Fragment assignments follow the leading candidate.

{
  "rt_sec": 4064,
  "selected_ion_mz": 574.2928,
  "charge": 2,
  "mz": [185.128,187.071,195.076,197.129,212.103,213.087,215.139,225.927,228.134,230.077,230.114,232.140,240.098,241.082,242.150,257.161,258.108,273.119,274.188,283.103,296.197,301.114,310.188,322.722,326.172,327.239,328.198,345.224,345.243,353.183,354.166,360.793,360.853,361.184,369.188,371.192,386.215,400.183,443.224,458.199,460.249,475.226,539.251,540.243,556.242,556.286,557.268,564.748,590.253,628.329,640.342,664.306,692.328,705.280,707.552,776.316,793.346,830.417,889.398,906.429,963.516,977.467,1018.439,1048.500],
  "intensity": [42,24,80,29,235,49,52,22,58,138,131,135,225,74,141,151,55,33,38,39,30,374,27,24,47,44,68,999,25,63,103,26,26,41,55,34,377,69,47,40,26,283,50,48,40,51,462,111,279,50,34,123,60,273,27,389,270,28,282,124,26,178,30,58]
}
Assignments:
mz,ion
242.150,b3
369.188,y3-NH3
386.215,y3
664.306,y5
776.316,y6-NH3
793.346,y6
889.398,y7-NH3
906.429,y7
977.467,y8
1048.500,y9
What it could be: {"VAAIEYDPNR": 0.99}
Mods: none | Calculated mass: 1146.5669 Da | Precursor error: +3.6 ppm | Intensity explained: 26% | Backbone bonds with an ion: 6 of 9 | From protein: Large ribosomal subunit protein uL2 (rplB, Q8KAH5) | Position in protein: 78-87 | Organism: Chlorobaculum tepidum

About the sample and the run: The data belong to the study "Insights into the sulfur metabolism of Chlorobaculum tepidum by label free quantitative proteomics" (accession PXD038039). Species sampled: Chlorobaculum tepidum TLS. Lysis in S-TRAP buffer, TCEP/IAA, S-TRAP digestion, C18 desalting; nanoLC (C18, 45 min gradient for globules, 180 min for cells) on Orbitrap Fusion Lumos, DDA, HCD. Cleaved with trypsin. Fragmentation: HCD.